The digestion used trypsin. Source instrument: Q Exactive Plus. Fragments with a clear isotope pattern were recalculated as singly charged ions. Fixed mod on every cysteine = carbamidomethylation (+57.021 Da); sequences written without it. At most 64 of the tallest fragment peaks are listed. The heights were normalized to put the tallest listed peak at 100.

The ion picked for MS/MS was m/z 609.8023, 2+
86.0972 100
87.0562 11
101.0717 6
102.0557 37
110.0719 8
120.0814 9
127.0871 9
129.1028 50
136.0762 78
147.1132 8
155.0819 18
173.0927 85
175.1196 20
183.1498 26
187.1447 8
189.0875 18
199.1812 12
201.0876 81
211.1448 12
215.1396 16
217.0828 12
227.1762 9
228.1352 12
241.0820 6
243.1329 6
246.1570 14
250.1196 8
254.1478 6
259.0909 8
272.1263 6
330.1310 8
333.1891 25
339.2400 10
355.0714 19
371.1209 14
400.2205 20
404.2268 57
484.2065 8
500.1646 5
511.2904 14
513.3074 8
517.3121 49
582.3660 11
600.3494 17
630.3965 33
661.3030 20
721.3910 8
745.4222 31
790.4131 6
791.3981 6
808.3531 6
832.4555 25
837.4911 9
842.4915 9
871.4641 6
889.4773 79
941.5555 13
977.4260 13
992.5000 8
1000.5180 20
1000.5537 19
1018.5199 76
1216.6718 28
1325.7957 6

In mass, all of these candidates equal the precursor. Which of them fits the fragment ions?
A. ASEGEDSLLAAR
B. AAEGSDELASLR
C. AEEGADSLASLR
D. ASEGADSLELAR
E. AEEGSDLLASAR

Candidate E. In terms of matched b and y ions, the counts are 4 for A, 2 for B, 6 for C, 2 for D and 12 for E.

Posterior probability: 99%
Marked peaks:
immonium L/I: 86.0972
immonium E: 102.0557
a(2): 173.0927
y(1): 175.1196
internal LL-CO: 199.1812
b(2): 201.0876
internal LL: 227.1762
y(2): 246.1570
b(3): 330.1310
y(3): 333.1891
y(4): 404.2268
y(5): 517.3121
y(6): 630.3965
y(7): 745.4222
y(8): 832.4555
y(9)-H2O: 871.4641
y(9): 889.4773
y(10)-H2O: 1000.5180
y(10): 1018.5199